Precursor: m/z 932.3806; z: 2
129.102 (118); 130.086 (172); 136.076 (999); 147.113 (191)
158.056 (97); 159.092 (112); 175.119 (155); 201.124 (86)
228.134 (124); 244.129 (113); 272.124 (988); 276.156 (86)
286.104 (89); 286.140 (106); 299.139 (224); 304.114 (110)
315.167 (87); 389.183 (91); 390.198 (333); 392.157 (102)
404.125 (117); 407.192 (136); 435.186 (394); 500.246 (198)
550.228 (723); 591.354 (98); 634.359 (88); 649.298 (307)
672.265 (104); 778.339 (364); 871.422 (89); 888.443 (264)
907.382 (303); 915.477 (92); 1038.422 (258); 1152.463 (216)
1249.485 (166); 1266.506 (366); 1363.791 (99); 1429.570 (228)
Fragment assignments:
129.102	y1-18
130.086	y1-17
136.076	imm Y
147.113	y1
244.129	a2
272.124	b2
276.156	y2
315.167	y3-18
390.198	y4
392.157	internal-YNN
404.125	internal-C(cam)GGE
407.192	a3
435.186	b3
550.228	y5
649.298	y6
778.339	y7
907.382	y8
1038.422	y9
1152.463	y10
1249.485	y11-17
1266.506	y11
1429.570	y12
Leading candidate: (carb)-DIYYNNMEEVC(cam)GGEK
Confidence in the match: secure
Competing matches: none
Modified residues: carbamylation on the N-terminus and carbamidomethylation on C11
Error: +0.8 ppm
Share of listed intensity explained: 75%
Bonds covered: 12 of 14
Protein match: Atlastin-3 (ATL3, Q6DD88)
Species: Homo sapiens
Order taken from the database: D1-I2

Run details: The sample derives from Homo sapiens. Sample conditions: clinical group: histologically normal; time: adult; material: monocytes; extract: basic reversed-phase peptide fractionation; method: basic reversed-phase fractionation, LTQ Orbitrap Elite; fraction: 15. Enzymatic digestion was performed using trypsin. Fragmentation was done with HCD.